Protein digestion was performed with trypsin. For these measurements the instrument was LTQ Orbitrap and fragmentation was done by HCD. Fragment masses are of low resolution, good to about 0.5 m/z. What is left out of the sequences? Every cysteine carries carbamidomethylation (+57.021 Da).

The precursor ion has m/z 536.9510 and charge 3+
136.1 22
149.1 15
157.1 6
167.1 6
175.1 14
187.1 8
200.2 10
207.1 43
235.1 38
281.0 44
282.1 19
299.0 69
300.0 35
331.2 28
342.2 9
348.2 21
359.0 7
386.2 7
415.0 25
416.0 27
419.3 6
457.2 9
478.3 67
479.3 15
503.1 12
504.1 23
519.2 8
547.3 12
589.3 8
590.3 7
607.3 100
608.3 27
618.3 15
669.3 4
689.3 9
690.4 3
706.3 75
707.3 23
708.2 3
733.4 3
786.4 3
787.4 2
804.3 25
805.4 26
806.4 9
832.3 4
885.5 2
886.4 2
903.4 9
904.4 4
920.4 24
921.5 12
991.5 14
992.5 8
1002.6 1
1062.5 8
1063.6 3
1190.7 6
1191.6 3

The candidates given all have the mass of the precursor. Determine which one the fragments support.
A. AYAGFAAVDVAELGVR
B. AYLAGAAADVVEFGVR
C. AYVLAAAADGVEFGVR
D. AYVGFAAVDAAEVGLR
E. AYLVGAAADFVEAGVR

AYLAGAAADVVEFGVR, listed as B. Matched fragment ions of the b and y series: 4 for A, 19 for B, 9 for C, 3 for D and 6 for E.

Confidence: 99%
Matched peaks:
175.1	y1
331.2	y3
478.3	y4
607.3	y5
706.3	y6
805.4	y7
920.4	y8
991.5	y9
1062.5	y10
1190.7	y12
235.1	b2
348.2	b3
419.3	b4
547.3	b6
618.3	b7
689.3	b8
804.3	b9
903.4	b10
1002.6	b11
157.1	y1-H2O
589.3	y5-H2O
786.4	b9-H2O
885.5	b10-H2O
207.1	a2
519.2	a6
136.1	Imm-Y
479.3	y4 isotope
608.3	y5 isotope
690.4	b8 isotope
707.3	y6 isotope
806.4	y7 isotope
904.4	b10 isotope
921.5	y8 isotope
992.5	y9 isotope
1063.6	y10 isotope
1191.6	y12 isotope